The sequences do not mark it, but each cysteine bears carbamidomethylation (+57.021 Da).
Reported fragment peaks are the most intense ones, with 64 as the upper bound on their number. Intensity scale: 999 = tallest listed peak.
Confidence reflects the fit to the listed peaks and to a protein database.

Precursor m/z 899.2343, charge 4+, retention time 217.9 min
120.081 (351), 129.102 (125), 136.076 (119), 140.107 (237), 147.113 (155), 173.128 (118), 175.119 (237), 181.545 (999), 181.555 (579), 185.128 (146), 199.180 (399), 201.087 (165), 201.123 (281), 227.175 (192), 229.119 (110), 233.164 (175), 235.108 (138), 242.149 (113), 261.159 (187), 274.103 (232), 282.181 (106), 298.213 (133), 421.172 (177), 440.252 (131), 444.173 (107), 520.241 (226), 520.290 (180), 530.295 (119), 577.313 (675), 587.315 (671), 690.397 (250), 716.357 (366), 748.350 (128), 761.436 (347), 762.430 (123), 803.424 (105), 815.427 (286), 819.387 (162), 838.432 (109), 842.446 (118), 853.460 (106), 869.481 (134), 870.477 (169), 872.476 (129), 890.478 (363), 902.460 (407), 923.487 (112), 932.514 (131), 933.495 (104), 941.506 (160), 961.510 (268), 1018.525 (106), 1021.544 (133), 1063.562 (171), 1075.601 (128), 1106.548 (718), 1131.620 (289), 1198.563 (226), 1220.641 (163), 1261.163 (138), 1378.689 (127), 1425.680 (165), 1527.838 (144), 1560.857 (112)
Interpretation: SLTGVVNAQALTSAFSPHTK(prop)PWIGLAEALGTLMR
Estimated probability: 0.40
Neutral mass: 3592.908 Da
Fragment assignments: y1 +R 175.119, y4 +TLM 520.290, y5 +G 577.313, y6 +L 690.397, y7 +A 761.436, y8 +E 890.478, y9 +A 961.510, y11 +GL 1131.620, y14 +PWI 1527.838, b2 +SL 201.123, b9 870.477, b10 +A 941.506, b5-18 440.252, b10-18 923.487, a2 173.128, int. GLA 242.149, int. PHTK(prop)PW 803.424, immonium F 120.081

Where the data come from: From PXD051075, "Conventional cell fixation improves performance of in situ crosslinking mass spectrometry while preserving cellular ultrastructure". The study covers Escherichia coli and Homo sapiens. The sample: strain: A549; material: cells; treatment: no fixation; dose: 1 mM labeling reagent; time: 30 min labeling; medium: Ham's F-12K with 10% FBS. Peptides were produced with trypsin as the protease. Acquisition details: instrument Orbitrap Eclipse, fragmentation HCD.